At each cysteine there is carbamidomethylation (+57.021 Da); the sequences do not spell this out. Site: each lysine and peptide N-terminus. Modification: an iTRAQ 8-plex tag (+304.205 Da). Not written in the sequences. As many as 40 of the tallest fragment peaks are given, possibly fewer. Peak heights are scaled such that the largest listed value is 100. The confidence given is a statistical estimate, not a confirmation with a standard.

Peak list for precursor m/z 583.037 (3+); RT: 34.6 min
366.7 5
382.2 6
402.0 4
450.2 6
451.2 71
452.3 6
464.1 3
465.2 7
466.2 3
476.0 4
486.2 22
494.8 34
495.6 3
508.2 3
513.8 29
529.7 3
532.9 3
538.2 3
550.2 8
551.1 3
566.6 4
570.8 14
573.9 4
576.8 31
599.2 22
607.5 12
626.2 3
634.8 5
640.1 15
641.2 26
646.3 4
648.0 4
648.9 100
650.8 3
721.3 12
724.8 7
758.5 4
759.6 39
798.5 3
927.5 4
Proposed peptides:
  DLLIPAVNGVK (99%)
PTMs: only the fixed ones | Chemical formula: C66[13C]14H139N19[15N]2O21 | Explained intensity: 67% | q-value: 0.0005 | Organism: Saccharomyces cerevisiae | Neutral mass: 1746.089 Da | Order taken from the database: D1-L3, P5-A6, G9-V10
Fragment annotation:
451.2: y1
452.3: y1 13C
486.2: y7-17(2+) or y7-18(2+)
494.8: y7(2+)
513.8: b7(2+)
570.8: b8(2+)
607.5: y3
640.1: b10-18(2+)
646.3: b3
648.9: b10(2+)
721.3: y4
759.6: b4
927.5: b6

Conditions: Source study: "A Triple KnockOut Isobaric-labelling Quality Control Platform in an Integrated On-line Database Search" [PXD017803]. The origin of the sample is Saccharomyces cerevisiae. The protease used was trypsin. Fragmentation mode: CID. Fragment masses are of low resolution, good to about 0.5 m/z.